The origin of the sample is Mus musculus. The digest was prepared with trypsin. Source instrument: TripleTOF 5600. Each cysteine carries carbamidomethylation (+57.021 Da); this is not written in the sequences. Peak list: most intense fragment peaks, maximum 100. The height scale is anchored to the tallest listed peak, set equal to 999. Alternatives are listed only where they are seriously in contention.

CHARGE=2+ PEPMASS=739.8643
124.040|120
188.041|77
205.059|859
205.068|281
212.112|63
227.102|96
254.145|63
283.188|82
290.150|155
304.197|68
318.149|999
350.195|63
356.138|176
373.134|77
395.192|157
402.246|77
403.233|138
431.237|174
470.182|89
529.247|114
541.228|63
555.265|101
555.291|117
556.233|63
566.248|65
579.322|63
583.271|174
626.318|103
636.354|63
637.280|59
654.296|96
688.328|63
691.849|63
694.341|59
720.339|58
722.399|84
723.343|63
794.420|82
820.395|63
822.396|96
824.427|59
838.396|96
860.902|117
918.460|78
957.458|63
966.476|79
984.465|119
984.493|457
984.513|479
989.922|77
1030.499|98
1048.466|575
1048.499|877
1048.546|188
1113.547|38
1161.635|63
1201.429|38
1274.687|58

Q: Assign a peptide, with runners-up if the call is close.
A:
#1 GM[+15.9949]LIPEENIATM[+15.9949]K (almost certain, 98%)

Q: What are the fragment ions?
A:
* 318.149 = b3
* 1048.499 = y9
* 205.068 = b2
* 431.237 = b4
* 395.192 = y3
* 290.150 = a3
* 1030.499 = y9-H2O
* 822.396 = y7
* 579.322 = y5
* 1274.687 = y11

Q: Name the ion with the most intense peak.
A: The ion b3 gives the peak at m/z 318.149; it corresponds to the first 3 residues (GML), charge 1+.

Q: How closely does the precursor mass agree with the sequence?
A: Calculation gives m/z 739.8651, hence an error of -1.1 ppm.

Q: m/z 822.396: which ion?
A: Identity of m/z 822.396: y7 - the last 7 residues (ENIATMK), charge 1+.

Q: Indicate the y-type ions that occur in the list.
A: y3, y5, y7, y9 and y11.